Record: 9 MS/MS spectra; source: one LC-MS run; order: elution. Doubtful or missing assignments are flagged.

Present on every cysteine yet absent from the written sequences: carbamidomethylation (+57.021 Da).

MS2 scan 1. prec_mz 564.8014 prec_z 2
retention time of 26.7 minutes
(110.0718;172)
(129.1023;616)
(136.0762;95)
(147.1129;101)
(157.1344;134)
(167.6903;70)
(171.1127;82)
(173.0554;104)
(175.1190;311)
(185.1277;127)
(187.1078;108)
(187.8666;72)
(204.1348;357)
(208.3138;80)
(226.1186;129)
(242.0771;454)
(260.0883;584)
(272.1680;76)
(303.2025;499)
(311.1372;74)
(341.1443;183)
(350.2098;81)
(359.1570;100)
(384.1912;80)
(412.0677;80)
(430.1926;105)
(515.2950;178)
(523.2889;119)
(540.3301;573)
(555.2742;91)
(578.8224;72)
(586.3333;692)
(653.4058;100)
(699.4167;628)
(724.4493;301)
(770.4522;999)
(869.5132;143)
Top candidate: DGSVAIAS[Formyl]KPR
Posterior probability: 80%
Close rivals: DGSVAIASK[Formyl]PR, 5%
Too few site-determining ions to place the modification firmly.
Taxon: Homo sapiens
Identified fragments (best match): 157.1344 internal AI-CO, 171.1127 internal VA, 173.0554 b2, 175.1190 y1, 185.1277 internal AI, 187.1078 internal SV, 242.0771 b3-H2O, 260.0883 b3, 272.1680 y2, 341.1443 b4-H2O, 350.2098 y6++, 359.1570 b4, 430.1926 b5, 515.2950 y4, 586.3333 y5, 699.4167 y6, 770.4522 y7, 869.5132 y8

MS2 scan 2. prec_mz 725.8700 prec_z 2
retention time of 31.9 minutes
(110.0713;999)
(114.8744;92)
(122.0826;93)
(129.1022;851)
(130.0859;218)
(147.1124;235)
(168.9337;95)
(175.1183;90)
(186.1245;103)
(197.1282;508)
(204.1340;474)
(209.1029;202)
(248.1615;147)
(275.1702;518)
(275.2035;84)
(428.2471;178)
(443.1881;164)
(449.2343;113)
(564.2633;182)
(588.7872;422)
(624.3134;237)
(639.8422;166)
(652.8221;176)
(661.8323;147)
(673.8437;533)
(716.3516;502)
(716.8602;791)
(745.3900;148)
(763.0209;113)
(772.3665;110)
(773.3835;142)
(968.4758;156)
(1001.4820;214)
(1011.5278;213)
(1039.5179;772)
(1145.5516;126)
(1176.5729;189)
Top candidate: [Acetyl]-REDLLNNAAHAGK
Posterior probability: 55%
Identified fragments: 110.0713 Imm-H, 129.1022 y1-H2O, 130.0859 y1-NH3, 147.1124 y1, 186.1245 y2-H2O, 204.1340 y2, 209.1029 internal AH, 275.1702 y3, 443.1881 b3, 588.7872 b10++, 624.3134 b11++, 652.8221 b12++, 716.8602 p-H2O++, 968.4758 b8, 1039.5179 b9, 1176.5729 b10

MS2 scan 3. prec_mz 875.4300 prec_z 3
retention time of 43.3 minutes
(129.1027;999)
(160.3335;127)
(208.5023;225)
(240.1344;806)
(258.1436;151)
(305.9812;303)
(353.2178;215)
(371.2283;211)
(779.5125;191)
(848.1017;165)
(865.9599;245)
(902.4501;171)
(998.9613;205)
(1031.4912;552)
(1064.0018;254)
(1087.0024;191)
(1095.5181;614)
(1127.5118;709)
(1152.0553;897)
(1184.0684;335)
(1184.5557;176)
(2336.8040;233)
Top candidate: EKLQEEM[Oxidation]LQREEAENTLQSFR
Posterior probability: 35%
Identified fragments: 240.1344 b2-H2O, 258.1436 b2, 353.2178 b3-H2O, 371.2283 b3, 998.9613 y16++, 1095.5181 y18-CH4SO++, 1127.5118 y18++, 1152.0553 b19++, 1184.0684 y19++

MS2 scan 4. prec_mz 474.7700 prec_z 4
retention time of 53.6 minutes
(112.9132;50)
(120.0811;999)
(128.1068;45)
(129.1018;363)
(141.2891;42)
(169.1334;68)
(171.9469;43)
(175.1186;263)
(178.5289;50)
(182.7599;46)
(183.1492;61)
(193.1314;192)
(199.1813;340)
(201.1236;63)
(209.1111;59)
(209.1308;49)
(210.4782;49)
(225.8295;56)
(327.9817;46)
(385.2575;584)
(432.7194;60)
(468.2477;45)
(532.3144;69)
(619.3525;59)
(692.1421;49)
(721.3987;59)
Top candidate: unassigned

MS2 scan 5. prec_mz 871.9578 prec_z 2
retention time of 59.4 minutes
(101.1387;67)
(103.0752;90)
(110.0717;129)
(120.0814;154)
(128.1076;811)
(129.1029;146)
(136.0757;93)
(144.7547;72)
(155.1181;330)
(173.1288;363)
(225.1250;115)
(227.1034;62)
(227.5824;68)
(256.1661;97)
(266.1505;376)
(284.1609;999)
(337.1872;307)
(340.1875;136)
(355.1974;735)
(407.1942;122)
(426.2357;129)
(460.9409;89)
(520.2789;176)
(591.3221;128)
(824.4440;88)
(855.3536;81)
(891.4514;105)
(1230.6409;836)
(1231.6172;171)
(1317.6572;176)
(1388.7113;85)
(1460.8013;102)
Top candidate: [Acetyl]-LQAASPELTQAAIMEK
Posterior probability: 85%
Share of listed intensity explained: 73%; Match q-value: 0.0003; Taxon: Homo sapiens
Identified fragments: 128.1076 a1, 129.1029 y1-H2O, 227.1034 internal PE, 256.1661 a2, 266.1505 b2-H2O, 284.1609 b2, 337.1872 b3-H2O, 340.1875 internal PEL, 355.1974 b3, 407.1942 y3, 426.2357 b4, 520.2789 y4, 591.3221 y5, 891.4514 y8, 1230.6409 y11, 1317.6572 y12, 1388.7113 y13

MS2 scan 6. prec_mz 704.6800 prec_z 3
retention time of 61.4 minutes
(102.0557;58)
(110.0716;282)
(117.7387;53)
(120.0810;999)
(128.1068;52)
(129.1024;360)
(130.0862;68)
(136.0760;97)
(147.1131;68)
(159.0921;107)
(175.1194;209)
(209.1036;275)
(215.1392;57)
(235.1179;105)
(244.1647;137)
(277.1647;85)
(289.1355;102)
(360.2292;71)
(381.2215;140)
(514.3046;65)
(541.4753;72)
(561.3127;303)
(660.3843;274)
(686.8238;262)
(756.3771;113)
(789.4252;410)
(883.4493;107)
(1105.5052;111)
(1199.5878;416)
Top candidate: [Delta:H(2)C(2)]-HLLNGVEFADSFNFNPHK
Posterior probability: 40%
Identified fragments: 102.0557 Imm-E, 110.0716 Imm-H, 120.0810 Imm-F, 129.1024 y1-H2O, 130.0862 y1-NH3, 147.1131 y1, 235.1179 internal PH, 277.1647 b2, 381.2215 y3, 561.3127 b5, 660.3843 b6, 756.3771 y6, 789.4252 b7, 1105.5052 y9

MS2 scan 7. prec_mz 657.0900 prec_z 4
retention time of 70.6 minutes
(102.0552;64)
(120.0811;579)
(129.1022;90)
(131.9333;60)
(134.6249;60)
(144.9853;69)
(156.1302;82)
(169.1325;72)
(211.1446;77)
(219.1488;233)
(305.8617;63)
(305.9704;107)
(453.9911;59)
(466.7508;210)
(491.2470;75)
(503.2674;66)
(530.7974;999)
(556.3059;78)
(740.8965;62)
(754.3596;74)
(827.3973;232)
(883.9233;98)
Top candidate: FVQQLLELFDSEDPRERDFLK isolated at M+1
Posterior probability: 60%
Identified fragments: 102.0552 Imm-E, 120.0811 Imm-F, 129.1022 y1-H2O, 219.1488 a2, 503.2674 b4, 530.7974 y8++, 827.3973 y13++, 883.9233 y14++

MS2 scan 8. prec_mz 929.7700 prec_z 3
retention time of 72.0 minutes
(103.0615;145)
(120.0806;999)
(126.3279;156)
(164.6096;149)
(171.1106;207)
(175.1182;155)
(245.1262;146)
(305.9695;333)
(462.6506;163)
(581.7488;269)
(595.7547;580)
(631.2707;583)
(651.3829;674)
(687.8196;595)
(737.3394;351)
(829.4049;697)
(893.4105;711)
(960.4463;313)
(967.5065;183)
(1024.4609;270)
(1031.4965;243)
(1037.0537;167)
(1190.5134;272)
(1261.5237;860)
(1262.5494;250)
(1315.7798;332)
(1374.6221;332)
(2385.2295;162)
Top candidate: AVLDYHDDNFAIVFAAMGVNM[Oxidation]ETAR isolated at M+1
Posterior probability: 90%
Share of listed intensity explained: 70%; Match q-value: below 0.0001; Taxon: Homo sapiens
Identified fragments: 120.0806 Imm-F, 171.1106 b2, 175.1182 y1, 595.7547 b10++, 631.2707 b11++, 687.8196 b12++, 737.3394 b13++, 829.4049 y8-CH4SO, 893.4105 y8, 960.4463 y9-CH4SO, 1024.4609 y9, 1190.5134 b10, 1261.5237 b11, 1262.5494 b23-NH3++, 1374.6221 b12

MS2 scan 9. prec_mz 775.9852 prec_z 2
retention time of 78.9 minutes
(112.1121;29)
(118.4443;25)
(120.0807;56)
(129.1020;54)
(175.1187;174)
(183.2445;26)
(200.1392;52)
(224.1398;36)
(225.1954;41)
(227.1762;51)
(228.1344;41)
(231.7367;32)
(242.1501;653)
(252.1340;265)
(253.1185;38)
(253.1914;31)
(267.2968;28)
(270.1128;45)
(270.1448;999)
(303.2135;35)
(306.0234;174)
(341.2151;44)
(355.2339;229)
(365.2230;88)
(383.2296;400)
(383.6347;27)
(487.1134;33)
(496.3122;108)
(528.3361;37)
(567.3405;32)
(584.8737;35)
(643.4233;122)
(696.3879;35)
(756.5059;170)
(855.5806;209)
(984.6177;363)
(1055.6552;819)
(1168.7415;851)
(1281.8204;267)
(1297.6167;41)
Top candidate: [Acetyl]-NLLLAEVINIIKR
Posterior probability: 60%
Identified fragments: 175.1187 y1, 200.1392 internal IN-CO, 227.1762 internal LL, 228.1344 internal IN, 242.1501 a2, 252.1340 b2-H2O, 253.1185 b2-NH3, 270.1448 b2, 303.2135 y2, 341.2151 internal INI, 355.2339 a3, 383.2296 b3, 496.3122 b4, 528.3361 y9++, 584.8737 y10++, 643.4233 y5, 696.3879 b6, 756.5059 y6, 855.5806 y7, 984.6177 y8, 1055.6552 y9, 1168.7415 y10, 1281.8204 y11

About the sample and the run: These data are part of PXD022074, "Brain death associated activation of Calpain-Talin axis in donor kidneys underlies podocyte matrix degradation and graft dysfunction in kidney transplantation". Taxon: Homo sapiens. Sample conditions: run type: fraction series; material: kidney cortex biopsy, pooled; fraction: gel slice 13. Peptides were generated by digestion with trypsin. MS instrument: Q Exactive HF.